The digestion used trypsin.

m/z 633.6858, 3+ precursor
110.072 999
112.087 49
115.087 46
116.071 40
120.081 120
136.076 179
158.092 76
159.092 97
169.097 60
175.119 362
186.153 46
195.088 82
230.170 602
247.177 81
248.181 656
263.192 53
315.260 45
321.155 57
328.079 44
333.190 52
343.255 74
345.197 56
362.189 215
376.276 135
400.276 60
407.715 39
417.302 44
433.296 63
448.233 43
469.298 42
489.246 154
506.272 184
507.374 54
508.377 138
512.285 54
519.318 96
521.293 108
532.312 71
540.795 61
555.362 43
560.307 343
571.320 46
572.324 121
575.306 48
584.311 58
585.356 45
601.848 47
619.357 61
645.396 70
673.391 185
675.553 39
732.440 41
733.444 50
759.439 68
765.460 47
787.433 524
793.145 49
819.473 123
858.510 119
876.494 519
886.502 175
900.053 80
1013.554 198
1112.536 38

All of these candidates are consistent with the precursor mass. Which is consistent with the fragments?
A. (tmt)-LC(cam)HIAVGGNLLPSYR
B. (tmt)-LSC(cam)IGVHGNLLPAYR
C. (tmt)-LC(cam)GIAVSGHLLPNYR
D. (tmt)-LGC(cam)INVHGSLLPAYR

Which one? D, (tmt)-LGC(cam)INVHGSLLPAYR. The b and y ion matches total 2 for A, 6 for B, 5 for C and 16 for D.

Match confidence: 99%
Fragment ions: 110.072 = H immonium; 230.170 = cleaved tag; 787.433 = b5; 876.494 = y8; 175.119 = y1; 560.307 = b3; 1013.554 = y9; 673.391 = b4; 506.272 = y4; 136.076 = Y immonium; 886.502 = b6; 489.246 = y4-NH3; 819.473 = y7; 858.510 = a6; 195.088 = HG internal; 158.092 = y1-NH3; 343.255 = b1; 532.312 = a3; 645.396 = a4; 759.439 = a5; 619.357 = y5; 540.795 = b8²⁺; 400.276 = b2; 169.097 = PA internal; 584.311 = b9²⁺; 321.155 = y2-NH3; 512.285 = b7²⁺; 112.087 = R-NH3 immonium; 575.306 = b9-H2O²⁺; 315.260 = a1; 732.440 = y6